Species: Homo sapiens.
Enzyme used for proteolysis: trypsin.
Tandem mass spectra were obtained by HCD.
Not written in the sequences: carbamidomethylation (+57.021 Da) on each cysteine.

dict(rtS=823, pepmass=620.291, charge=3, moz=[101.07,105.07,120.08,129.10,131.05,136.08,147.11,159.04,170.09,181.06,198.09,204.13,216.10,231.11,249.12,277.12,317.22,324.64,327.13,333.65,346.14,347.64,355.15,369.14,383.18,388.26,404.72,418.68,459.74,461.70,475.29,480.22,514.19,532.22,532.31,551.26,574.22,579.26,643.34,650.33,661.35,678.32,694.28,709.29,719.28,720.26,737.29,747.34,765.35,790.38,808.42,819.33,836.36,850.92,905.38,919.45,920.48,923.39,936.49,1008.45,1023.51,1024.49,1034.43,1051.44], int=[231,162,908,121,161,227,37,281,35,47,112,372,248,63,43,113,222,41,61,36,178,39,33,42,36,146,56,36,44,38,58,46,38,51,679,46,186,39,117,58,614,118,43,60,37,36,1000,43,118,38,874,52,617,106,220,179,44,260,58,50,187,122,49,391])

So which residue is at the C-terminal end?
K, lysine.

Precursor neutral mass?
(m/z − 1.00728) × 3 = 1857.851 Da.

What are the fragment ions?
{"147.11": "y1 +K", "204.13": "y2 +G", "317.22": "y3 +L", "388.26": "y4 +A", "475.29": "y5 +S", "532.31": "y6 +G", "661.35": "y7 +E", "808.42": "y8 +F", "404.72": "y8^2", "936.49": "y9 +Q", "1023.51": "y10 +S", "850.92": "y16^2", "159.04": "b1 +(+43.01)-D", "574.22": "b5", "737.29": "b6 +Y", "369.14": "b6^2", "836.36": "b7 +V", "418.68": "b7^2", "923.39": "b8 +S", "1051.44": "b9 +Q", "129.10": "y1-H2O", "643.34": "y7-H2O", "919.45": "y9-NH3", "459.74": "y9-H2O^2", "719.28": "b6-H2O", "720.26": "b6-NH3", "819.33": "b7-NH3", "905.38": "b8-H2O", "1034.43": "b9-NH3", "131.05": "a1", "709.29": "a6", "198.09": "int(SQ-H2O)", "216.10": "int(SQ)", "249.12": "int(FE-CO)", "277.12": "int(FE)", "101.07": "immonium Q", "120.08": "immonium F", "136.08": "immonium Y"}

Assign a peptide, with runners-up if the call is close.
(+43.01)-DSGRDYVSQFEGSALGK (confidence 0.99)

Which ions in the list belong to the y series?
y1, y2, y3, y4, y5, y6, y7, y8, y9, y10 and y16.

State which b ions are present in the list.
b1, b5, b6, b7, b8 and b9.